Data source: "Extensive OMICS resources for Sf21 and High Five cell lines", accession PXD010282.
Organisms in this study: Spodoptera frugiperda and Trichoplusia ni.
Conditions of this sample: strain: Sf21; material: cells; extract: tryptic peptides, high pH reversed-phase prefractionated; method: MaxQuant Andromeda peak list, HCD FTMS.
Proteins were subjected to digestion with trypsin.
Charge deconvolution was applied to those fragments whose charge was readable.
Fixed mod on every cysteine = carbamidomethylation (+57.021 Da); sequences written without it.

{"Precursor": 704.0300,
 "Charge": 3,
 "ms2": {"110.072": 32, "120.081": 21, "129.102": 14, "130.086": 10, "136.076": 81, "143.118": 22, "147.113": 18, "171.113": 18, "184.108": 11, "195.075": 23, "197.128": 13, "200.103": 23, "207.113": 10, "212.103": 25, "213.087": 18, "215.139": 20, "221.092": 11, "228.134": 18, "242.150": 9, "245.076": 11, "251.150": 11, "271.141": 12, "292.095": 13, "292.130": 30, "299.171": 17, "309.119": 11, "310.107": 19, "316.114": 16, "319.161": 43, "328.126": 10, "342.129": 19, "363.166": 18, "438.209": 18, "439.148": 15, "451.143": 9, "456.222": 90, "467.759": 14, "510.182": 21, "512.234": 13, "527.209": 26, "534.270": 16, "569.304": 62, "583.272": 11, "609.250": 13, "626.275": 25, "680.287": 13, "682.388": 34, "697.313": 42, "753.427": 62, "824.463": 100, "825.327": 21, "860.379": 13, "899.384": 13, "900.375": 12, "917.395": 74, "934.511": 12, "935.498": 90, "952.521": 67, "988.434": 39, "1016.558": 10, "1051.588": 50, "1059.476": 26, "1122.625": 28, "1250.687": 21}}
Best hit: NPDEAVAYGAAVQAAILHGDK
Probability: 90%
Mods: none | Precursor error: +9.0 ppm | Share of listed intensity explained: 92% | Bond coverage: 16 of 20 | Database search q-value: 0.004 | Observed mass: 2109.068 Da | Specificity: one end was not made by the enzyme
Identified fragments:
147.113	y1
319.161	y3
456.222	y4
569.304	y5
682.388	y6
753.427	y7
824.463	y8
952.521	y9
1051.588	y10
1122.625	y11
1250.687	y13
212.103	b2
527.209	b5
626.275	b6
697.313	b7
860.379	b8
917.395	b9
988.434	b10
1059.476	b11
129.102	y1-H2O
130.086	y1-NH3
438.209	y4-H2O
934.511	y9-H2O
935.498	y9-NH3
467.759	y9-H2O²⁺
195.075	b2-NH3
309.119	b3-H2O
310.107	b3-NH3
439.148	b4-NH3
510.182	b5-NH3
609.250	b6-NH3
680.287	b7-NH3
899.384	b9-H2O
900.375	b9-NH3
184.108	a2
143.118	int AV-CO
171.113	int AV
200.103	int QA
213.087	int PD
221.092	int YG
228.134	int VQ
242.150	int AVA
245.076	int DE
251.150	int LH
271.141	int QAA
292.130	int AYG
299.171	int AVQ
316.114	int DEA
342.129	int PDE
363.166	int AYGA
512.234	int PDEAV
583.272	int PDEAVA
110.072	Imm-H
136.076	Imm-Y